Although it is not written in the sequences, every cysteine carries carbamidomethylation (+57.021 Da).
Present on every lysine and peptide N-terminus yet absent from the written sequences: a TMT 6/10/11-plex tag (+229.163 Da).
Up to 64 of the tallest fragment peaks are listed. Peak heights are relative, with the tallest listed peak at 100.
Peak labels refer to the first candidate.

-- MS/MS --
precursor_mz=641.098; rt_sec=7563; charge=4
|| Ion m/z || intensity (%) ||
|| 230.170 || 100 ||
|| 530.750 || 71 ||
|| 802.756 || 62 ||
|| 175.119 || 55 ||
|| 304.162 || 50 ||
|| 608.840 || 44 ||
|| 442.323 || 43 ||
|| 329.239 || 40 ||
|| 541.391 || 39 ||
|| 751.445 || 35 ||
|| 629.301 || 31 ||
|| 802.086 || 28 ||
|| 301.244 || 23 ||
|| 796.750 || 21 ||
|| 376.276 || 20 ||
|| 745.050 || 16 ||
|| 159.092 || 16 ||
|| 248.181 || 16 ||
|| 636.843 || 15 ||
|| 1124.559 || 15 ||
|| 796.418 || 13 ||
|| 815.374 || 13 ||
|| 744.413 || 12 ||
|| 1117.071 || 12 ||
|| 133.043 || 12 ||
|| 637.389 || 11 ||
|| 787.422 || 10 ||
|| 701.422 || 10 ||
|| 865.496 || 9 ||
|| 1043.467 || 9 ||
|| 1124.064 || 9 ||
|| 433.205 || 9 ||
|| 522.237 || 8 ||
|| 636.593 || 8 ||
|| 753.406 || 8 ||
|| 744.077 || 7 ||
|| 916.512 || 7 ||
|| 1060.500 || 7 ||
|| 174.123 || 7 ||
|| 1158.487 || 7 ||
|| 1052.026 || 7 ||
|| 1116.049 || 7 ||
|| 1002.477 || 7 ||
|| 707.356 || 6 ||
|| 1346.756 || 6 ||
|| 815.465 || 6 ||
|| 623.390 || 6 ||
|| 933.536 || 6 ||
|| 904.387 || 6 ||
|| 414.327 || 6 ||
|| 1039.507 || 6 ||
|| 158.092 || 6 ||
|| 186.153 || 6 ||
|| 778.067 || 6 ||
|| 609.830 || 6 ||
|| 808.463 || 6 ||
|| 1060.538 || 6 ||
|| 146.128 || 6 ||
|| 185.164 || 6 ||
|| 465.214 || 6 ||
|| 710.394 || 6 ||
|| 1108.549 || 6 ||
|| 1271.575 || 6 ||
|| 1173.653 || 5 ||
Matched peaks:
175.119: y1
304.162: y2
433.205: y3
1060.500: y8
530.750: y8++
1060.538: y15++
707.356: y15+++
1117.071: y16++
745.050: y16+++
329.239: b1
442.323: b2
541.391: b3
701.422: b4
815.465: b5
916.512: b6
637.389: b7++
751.445: b9++
808.463: b10++
710.394: b14+++
753.406: b15+++
796.418: b16+++
158.092: y1-NH3
629.301: y5-NH3
815.374: y6-NH3
465.214: y7-NH3++
1043.467: y8-NH3
522.237: y8-NH3++
1158.487: y9-NH3
1271.575: y10-NH3
1002.477: y14-NH3++
1052.026: y15-NH3++
1108.549: y16-NH3++
301.244: a1
414.327: a2
636.593: precursor-H2O++++
636.843: precursor-NH3++++
133.043: C(cam) immonium
159.092: W immonium
230.170: intact tag
796.750: b16+++ isotope
Candidates:
1. VIVCNTKLDNNWGREER (confidence 0.99)
Mods: only the fixed ones | Formula: C104[13C]8H183N31[15N]2O33S | Theoretical neutral mass: 2560.3586 Da | Matched intensity: 71% | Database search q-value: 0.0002 | Source protein: Galectin-3 (LGALS3, P17931) | Location: 170-186 | Neutral mass: 2560.363 Da | Residues the ladder does not order: L8-D9, N11-R14

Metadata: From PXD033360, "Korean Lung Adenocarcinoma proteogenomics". The sample material stems from Homo sapiens. Conditions of this sample: material: lung tissue; clinical group: never-smoker lung adenocarcinoma without EGFR or ALK alteration; extract: tryptic peptides, high-pH reversed-phase fraction, global proteome; fraction: 17. Digestion protease: trypsin. Mass spectrometer Q Exactive, fragmentation HCD.